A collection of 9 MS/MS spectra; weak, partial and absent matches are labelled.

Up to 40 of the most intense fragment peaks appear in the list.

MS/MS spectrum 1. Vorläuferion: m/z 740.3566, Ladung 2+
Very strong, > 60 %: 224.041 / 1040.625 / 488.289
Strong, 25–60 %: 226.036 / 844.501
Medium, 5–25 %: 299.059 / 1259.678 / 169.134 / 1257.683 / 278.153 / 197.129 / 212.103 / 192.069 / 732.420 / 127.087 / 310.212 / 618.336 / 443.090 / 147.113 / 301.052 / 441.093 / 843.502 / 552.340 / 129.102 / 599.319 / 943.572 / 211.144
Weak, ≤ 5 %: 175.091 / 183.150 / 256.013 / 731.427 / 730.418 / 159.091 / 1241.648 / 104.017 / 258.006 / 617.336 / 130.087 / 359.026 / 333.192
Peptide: unidentified

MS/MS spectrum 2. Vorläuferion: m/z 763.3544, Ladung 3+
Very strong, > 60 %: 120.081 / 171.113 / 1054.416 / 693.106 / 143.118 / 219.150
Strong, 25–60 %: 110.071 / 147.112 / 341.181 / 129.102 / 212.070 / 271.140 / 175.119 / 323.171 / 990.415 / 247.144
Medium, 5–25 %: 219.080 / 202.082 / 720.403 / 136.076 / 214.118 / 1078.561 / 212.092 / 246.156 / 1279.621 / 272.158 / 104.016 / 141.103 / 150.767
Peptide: unidentified

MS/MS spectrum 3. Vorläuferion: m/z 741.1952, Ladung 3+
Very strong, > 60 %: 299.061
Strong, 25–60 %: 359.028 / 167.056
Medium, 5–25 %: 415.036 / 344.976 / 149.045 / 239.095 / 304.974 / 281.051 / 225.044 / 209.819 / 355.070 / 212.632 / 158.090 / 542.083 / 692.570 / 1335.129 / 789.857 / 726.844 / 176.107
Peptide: unidentified

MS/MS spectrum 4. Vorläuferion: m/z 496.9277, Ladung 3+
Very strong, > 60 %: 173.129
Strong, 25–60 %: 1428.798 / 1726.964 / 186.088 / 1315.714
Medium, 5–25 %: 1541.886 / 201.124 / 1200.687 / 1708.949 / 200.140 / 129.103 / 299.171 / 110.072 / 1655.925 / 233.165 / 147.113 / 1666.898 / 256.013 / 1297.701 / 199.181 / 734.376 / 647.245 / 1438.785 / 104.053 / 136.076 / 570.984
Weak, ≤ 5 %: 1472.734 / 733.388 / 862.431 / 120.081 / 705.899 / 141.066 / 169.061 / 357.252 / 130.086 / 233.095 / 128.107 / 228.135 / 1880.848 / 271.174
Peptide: IISSGADWPAESKK
Match confidence: weak
Peaks accounted for: 129.10 is y1-H2O | 130.09 is y1-NH3 | 147.11 is y1 | 199.18 is a2

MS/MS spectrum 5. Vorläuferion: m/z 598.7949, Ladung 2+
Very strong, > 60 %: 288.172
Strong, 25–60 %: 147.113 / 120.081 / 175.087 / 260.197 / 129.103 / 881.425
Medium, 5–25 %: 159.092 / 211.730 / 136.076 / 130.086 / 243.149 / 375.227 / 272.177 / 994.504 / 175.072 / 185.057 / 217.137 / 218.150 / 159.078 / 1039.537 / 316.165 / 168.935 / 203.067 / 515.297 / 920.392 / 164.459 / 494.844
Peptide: no peptide assigned

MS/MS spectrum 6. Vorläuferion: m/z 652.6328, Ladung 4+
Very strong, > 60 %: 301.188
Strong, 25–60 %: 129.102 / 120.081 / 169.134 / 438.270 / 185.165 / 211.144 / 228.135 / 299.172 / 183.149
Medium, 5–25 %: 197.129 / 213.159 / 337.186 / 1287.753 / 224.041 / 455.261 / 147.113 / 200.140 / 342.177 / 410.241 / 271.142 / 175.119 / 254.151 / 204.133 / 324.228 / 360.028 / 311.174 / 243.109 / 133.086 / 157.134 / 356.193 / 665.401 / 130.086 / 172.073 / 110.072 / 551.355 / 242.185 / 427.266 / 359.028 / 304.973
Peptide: not identified

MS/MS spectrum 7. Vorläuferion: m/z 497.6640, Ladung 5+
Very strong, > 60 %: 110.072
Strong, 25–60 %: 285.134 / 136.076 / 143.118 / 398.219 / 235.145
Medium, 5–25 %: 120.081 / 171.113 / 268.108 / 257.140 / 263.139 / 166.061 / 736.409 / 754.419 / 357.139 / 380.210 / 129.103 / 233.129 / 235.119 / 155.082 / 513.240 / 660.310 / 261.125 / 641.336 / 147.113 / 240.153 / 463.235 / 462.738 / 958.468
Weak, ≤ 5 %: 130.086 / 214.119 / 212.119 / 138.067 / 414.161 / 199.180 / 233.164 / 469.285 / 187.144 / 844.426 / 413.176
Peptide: unidentified

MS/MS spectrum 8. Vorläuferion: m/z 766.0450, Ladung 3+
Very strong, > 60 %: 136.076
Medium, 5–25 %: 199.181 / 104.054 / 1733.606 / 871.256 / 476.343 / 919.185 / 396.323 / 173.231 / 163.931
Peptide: QAAGHMVNIEVEIETEEQLR
Match confidence: very weak
Peaks accounted for: 104.05 is M immonium

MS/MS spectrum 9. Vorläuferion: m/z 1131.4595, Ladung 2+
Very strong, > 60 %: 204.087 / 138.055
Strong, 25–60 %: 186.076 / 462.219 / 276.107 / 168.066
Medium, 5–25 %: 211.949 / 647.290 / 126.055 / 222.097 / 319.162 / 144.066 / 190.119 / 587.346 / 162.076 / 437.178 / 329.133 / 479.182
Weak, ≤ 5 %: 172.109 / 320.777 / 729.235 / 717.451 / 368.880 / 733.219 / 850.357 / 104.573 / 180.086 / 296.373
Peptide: not identified

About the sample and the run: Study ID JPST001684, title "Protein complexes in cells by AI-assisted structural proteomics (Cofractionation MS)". The sample comes from Bacillus subtilis subsp. subtilis str. 168. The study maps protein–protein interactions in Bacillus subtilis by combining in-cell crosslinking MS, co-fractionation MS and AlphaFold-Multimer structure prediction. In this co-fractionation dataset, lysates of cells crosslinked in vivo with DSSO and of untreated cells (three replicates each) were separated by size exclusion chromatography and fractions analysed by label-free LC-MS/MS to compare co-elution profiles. Cleaved with trypsin. What were the spectra measured on? Q Exactive.